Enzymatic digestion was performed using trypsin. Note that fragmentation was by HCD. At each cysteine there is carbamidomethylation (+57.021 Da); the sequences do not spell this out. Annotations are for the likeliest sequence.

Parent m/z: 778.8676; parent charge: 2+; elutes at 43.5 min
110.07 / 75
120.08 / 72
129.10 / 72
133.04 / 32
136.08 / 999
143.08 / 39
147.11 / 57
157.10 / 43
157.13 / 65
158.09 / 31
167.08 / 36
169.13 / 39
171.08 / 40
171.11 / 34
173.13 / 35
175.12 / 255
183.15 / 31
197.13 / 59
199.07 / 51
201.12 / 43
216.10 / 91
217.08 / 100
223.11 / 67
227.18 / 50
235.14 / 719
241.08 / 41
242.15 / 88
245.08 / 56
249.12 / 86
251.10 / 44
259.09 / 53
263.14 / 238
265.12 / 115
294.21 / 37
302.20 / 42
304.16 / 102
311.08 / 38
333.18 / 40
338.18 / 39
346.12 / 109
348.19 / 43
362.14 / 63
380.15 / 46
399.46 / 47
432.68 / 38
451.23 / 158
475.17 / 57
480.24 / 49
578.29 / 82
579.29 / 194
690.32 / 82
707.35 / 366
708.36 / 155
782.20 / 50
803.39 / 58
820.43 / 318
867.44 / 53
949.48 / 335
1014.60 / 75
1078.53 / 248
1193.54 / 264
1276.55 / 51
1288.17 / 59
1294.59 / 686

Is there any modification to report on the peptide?
No, none to report.

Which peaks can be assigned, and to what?
175.12 = y1 +R; 304.16 = y2 +E; 451.23 = y3 +F; 579.29 = y4 +Q; 707.35 = y5 +Q; 820.43 = y6 +L; 949.48 = y7 +E; 1078.53 = y8 +E; 1193.54 = y9 +D; 1294.59 = y10 +T; 263.14 = b2 +VY; 158.09 = y1-NH3; 690.32 = y5-NH3; 803.39 = y6-NH3; 235.14 = a2; 199.07 = internal-TD-H2O; 217.08 = internal-TD; 241.08 = internal-EE-H2O; 242.15 = internal-LQ; 245.08 = internal-DE; 259.09 = internal-EE; 265.12 = internal-YT; 346.12 = internal-TDE; 362.14 = internal-YTD-H2O; 380.15 = internal-YTD; 475.17 = internal-TDEE; 120.08 = F immonium; 136.08 = Y immonium

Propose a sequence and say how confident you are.
1. VYTDEELQQFER (99%)

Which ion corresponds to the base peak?
Ion Y immonium is the peak at m/z 136.08: the immonium ion of tyrosine.